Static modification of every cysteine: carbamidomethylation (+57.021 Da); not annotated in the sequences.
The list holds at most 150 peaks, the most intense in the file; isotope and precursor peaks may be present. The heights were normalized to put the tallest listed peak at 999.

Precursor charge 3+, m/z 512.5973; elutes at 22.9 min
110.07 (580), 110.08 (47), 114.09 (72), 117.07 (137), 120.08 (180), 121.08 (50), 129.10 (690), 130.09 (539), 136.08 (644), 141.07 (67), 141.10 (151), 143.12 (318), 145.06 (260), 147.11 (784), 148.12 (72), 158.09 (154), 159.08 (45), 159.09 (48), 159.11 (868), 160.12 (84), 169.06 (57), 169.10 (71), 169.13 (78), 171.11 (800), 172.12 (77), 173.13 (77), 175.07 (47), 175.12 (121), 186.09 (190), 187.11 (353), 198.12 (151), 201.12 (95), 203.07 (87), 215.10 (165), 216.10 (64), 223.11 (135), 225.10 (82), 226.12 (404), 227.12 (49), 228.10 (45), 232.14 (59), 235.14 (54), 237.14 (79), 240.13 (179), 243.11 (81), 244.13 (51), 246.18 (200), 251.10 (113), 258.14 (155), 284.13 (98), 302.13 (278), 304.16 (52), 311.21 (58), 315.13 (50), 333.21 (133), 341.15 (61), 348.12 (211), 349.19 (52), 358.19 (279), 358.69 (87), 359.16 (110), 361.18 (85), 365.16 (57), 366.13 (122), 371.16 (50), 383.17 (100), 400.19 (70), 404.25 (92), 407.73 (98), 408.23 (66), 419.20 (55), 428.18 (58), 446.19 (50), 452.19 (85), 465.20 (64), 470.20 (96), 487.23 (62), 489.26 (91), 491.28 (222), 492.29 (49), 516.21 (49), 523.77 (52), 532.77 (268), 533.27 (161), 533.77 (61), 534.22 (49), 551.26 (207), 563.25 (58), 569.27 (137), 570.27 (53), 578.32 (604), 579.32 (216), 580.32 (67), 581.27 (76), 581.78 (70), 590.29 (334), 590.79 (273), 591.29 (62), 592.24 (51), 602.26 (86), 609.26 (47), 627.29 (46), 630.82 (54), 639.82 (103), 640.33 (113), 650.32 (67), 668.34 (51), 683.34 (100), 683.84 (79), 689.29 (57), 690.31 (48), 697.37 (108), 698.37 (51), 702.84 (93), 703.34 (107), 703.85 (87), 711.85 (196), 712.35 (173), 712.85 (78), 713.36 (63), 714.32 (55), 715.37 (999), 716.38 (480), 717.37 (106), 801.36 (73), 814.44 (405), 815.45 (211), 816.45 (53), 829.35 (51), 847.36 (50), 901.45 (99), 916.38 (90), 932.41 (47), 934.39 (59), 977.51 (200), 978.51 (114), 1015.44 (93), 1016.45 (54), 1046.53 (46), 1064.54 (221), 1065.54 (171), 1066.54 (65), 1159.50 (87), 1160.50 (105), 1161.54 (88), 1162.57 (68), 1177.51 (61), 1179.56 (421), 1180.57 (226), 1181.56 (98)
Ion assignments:
y1+ +K 147.11
y2+ +V 246.18
y3+ +S 333.21
y4+ +A 404.25
y5+ +S 491.28
y6+ +S 578.32
y7+ +H 715.37
y7++ 358.19
y8+ +V 814.44
y8++ 407.73
y9+ +Y 977.51
y9++ 489.26
y10+ +S 1064.54
y10++ 532.77
y11+ +D 1179.56
y11++ 590.29
y12++ +V 639.82
y13++ +S 683.34
y14++ +G 711.85
b2+ +IG 171.11
b3+ +S 258.14
y1-H2O+ 129.10
y1-NH3+ 130.09
y7-H2O+ 697.37
y7-H2O++ 349.19
y10-H2O+ 1046.53
y10-H2O++ 523.77
y12-H2O++ 630.82
y14-H2O++ 702.84
y14-NH3++ 703.34
b3-H2O+ 240.13
a2+ 143.12
int(GS-CO) 117.07
int(SA-H2O) 141.07
int(GS) 145.06
int(SA) 159.08
int(SV-CO) 159.11
int(SV-H2O) 169.10
int(SS) 175.07
int(SV) 187.11
int(DS) 203.07
int(VD) 215.10
int(SY-CO) 223.11
int(HS) 225.10
int(GSV-H2O) 226.12
int(VH) 237.14
int(GSV) 244.13
int(SY) 251.10
int(SVD-H2O) 284.13
int(SVD) 302.13
int(DSY-H2O) 348.12
int(GSVD) 359.16
int(DSY) 366.13
int(HSSA) 383.17
int(VDSY) 465.20
int(SYVH) 487.23
H immonium 110.07
Y immonium 136.08
y1+ isotope 148.12
int(SV-CO) isotope 160.12
b2+ isotope 172.12
int(GSV-H2O) isotope 227.12
y7++ isotope 358.69
y8++ isotope 408.23
y5+ isotope 492.29
y10++ isotope 533.27
y10++ 2nd isotope 533.77
y6+ isotope 579.32
y6+ 2nd isotope 580.32
y11++ isotope 590.79
y11++ 2nd isotope 591.29
y12++ isotope 640.33
y13++ isotope 683.84
y7-H2O+ isotope 698.37
y14-NH3++ isotope 703.85
y14++ isotope 712.35
y14++ 2nd isotope 712.85
y14++ 3rd isotope 713.36
y7+ isotope 716.38
y8+ isotope 815.45
y8+ 2nd isotope 816.45
y9+ isotope 978.51
y10+ isotope 1065.54
y10+ 2nd isotope 1066.54
y11+ isotope 1180.57
Ranked matches:
1) IGSVDSYVHSSASVK	99%
Modifications: none; Calculated mass: 1534.7627 Da; Intensity explained: 78%; Bond coverage: 14 of 14; Peptide ends: one end was not made by the enzyme; Residues the ladder does not order: none

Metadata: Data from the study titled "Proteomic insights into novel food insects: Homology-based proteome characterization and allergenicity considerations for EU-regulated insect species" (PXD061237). The sample: material: dried whole insect powder. Protein cleavage by trypsin. MS instrument: Q Exactive HF.